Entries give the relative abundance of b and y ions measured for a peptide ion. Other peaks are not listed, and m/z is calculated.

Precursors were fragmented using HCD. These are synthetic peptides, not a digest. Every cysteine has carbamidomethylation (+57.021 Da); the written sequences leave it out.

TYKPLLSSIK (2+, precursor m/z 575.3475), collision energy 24
	757.482[1000] [y7]
	443.292[461] [y8(2+)]
	885.577[231] [y8]
	265.118[154] [b2]

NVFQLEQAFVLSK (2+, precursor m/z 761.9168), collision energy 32
	214.119[1000] [b2]
	1034.588[780] [y9]
	921.504[640] [y8]
	1309.715[520] [y11]
	361.187[430] [b3]
	234.145[410] [y2]
	347.229[400] [y3]
	1162.647[290] [y10]
	664.403[280] [y6]
	792.461[260] [y7]
	593.366[250] [y5]
	446.297[240] [y4]
	147.113[130] [y1]
	489.246[120] [b4]
	602.330[100] [b5]
	859.431[50] [b7]
	930.468[40] [b8]
	655.361[30] [y11(2+)]
	1077.536[30] [b9]
	581.827[20] [y10(2+)]
	731.372[20] [b6]
	1176.605[10] [b10]

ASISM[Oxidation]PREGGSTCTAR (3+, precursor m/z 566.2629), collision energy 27
	713.314[1000] [y13(2+)]
	769.856[410] [y14(2+)]
	596.280[370] [y11(2+)]
	669.798[160] [y12(2+)]
	813.372[150] [y15(2+)]
	159.076[60] [b2]
	507.234[20] [y4]
	359.193[10] [b4]

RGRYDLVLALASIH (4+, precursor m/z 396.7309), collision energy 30
	487.283[1000] [b8(2+)]
	522.801[900] [b9(2+)]
	156.077[890] [y1]
	430.741[830] [b7(2+)]
	324.664[760] [b5(2+)]
	427.230[450] [y4]
	381.206[440] [b6(2+)]
	356.193[190] [y3]
	269.161[130] [y2]
	540.314[120] [y5]
	579.343[80] [b10(2+)]
	611.351[50] [y6]
	860.474[40] [b7]
	214.119[30] [y4(2+)]
	270.661[30] [y5(2+)]
	439.254[20] [b12(3+)]
	761.405[20] [b6]
	973.558[10] [b8]

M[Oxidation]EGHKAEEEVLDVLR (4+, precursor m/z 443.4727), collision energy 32
	502.298[1000] [y4]
	387.271[390] [y3]
	529.216[340] [b9(2+)]
	288.203[300] [y2]
	615.382[240] [y5]
	175.119[220] [y1]
	578.751[130] [b10(2+)]
	464.695[90] [b8(2+)]
	1057.426[90] [b9]
	277.085[70] [b2]
	334.107[50] [b3]
	471.166[40] [b4]
	799.340[40] [b7]
	400.174[30] [b7(2+)]
	670.298[30] [b6]
	928.383[30] [b8]
	308.195[20] [y5(2+)]
	599.261[20] [b5]
	194.139[10] [y3(2+)]
	714.451[10] [y6]

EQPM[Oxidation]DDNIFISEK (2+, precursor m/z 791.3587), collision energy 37
	363.187[1000] [y3]
	623.340[480] [y5]
	147.113[390] [y1]
	476.271[340] [y4]
	662.808[230] [y11(2+)]
	1080.521[200] [y9]
	276.155[170] [y2]
	258.108[160] [b2]
	850.467[100] [y7]
	965.494[90] [y8]
	736.424[80] [y6]
	1227.556[60] [y10]
	1324.609[40] [y11]
	355.161[10] [b3]

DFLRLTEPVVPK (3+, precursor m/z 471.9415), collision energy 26
	576.361[1000] [y10(2+)]
	270.181[760] [y5(2+)]
	244.166[660] [y2]
	539.355[660] [y5]
	875.462[300] [b7]
	263.103[200] [b2]
	343.234[160] [y3]
	519.819[140] [y9(2+)]
	746.420[120] [b6]
	147.113[90] [y1]
	668.398[90] [y6]
	532.288[80] [b4]
	645.372[80] [b5]
	442.302[60] [y4]
	373.713[50] [b6(2+)]
	649.895[50] [y11(2+)]
	438.235[30] [b7(2+)]
	769.445[30] [y7]
	266.648[20] [b4(2+)]
	323.190[20] [b5(2+)]
	486.761[20] [b8(2+)]
	882.529[10] [y8]
	1071.583[10] [b9]

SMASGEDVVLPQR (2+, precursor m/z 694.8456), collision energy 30
	400.230[1000] [y3]
	612.383[610] [y5]
	1099.574[580] [y10]
	513.314[530] [y4]
	219.080[490] [b2]
	1012.542[490] [y9]
	826.478[430] [y7]
	1170.611[420] [y11]
	711.451[310] [y6]
	290.117[210] [b3]
	955.521[160] [y8]
	175.119[100] [y1]
	377.149[60] [b4]
	678.240[50] [b7]
	777.308[50] [b8]
	303.178[40] [y2]
	563.213[30] [b6]
	876.377[30] [b9]

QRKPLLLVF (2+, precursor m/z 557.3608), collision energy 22
	474.821[1000] [b8(2+)]
	425.287[260] [b7(2+)]
	849.567[100] [b7]
	265.155[90] [y2]
	736.483[70] [b6]
	166.086[50] [y1]
	368.745[20] [b6(2+)]
	413.262[20] [b3]
	623.399[20] [b5]

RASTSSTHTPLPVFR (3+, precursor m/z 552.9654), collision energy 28
	728.445[1000] [y6]
	465.225[870] [b9(2+)]
	414.702[500] [b8(2+)]
	691.337[261] [b7]
	518.309[196] [y4]
	829.493[174] [y7]
	364.726[65] [y6(2+)]
	570.294[65] [b11(2+)]
	175.119[43] [y1]
	483.780[43] [y8(2+)]
	828.396[43] [b8]
	929.444[43] [b9]
	415.250[22] [y7(2+)]
	590.289[22] [b6]
	631.393[22] [y5]

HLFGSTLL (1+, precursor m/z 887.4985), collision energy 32
	251.150[1000] [b2]
	398.219[260] [b3]
	756.404[230] [b7]
	643.320[200] [b6]
	455.240[120] [b4]
	542.272[120] [b5]
	637.356[120] [y6]
	245.186[40] [y2]
	750.440[20] [y7]
	346.234[10] [y3]